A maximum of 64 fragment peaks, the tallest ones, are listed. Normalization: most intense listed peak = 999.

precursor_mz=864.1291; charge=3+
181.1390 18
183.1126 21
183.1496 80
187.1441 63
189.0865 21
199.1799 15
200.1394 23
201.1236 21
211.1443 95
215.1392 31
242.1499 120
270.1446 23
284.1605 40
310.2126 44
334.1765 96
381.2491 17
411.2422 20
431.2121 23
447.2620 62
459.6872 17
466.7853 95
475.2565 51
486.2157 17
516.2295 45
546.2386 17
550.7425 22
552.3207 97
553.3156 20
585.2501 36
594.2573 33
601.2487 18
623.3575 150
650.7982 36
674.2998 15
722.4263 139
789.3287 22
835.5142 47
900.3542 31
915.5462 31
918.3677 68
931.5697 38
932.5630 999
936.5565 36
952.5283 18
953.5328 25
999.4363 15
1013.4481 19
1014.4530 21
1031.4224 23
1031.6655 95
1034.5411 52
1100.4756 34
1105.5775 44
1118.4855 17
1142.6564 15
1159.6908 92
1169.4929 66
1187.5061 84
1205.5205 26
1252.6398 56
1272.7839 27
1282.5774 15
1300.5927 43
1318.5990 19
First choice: TSIEDQDELSSLLQVPLVAGTVNR[Label:13C(6)]
P(correct): 0.99
Molecular formula: C104[13C]6H186N30O41
Error: +2.4 ppm
Explained intensity: 70%
Backbone bonds with an ion: 16 of 23
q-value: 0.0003
Protein: Eukaryotic translation initiation factor 6 (EIF6, P56537)
Residues: 165-188
Protein's organism: Homo sapiens
Neutral mass: 2589.365 Da
Fragment ions: {"181.1390": "y1", "183.1126": "internal-SI-H2O", "183.1496": "internal-PL-CO", "189.0865": "b2", "201.1236": "internal-SI", "211.1443": "internal-PL", "242.1499": "internal-LQ", "284.1605": "b3-H2O", "310.2126": "internal-VPL", "381.2491": "internal-PLVA", "431.2121": "b4", "466.7853": "y9 2+", "546.2386": "b5", "552.3207": "y5", "623.3575": "y6", "674.2998": "b6", "722.4263": "y7", "789.3287": "b7", "835.5142": "y8", "900.3542": "b8-H2O", "915.5462": "y9-NH3", "918.3677": "b8", "932.5630": "y9", "1013.4481": "b9-H2O", "1014.4530": "b9-H2O 13C", "1100.4756": "b10-H2O", "1118.4855": "b10", "1142.6564": "y11-NH3", "1159.6908": "y11", "1187.5061": "b11-H2O", "1205.5205": "b11", "1272.7839": "y12", "1300.5927": "b12-H2O", "1318.5990": "b12"}

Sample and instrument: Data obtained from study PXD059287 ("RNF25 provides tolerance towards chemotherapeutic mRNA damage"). In terms of species, the sample is from Homo sapiens. Conditions of this sample: strain: HAP1; material: cells; dose: 5 µM; time: 4 hours; extract: diGly (ubiquitin remnant) peptide enrichment. The proteins were cleaved with trypsin. The mass spectrometer used was Q Exactive Plus, with HCD as the fragmentation method.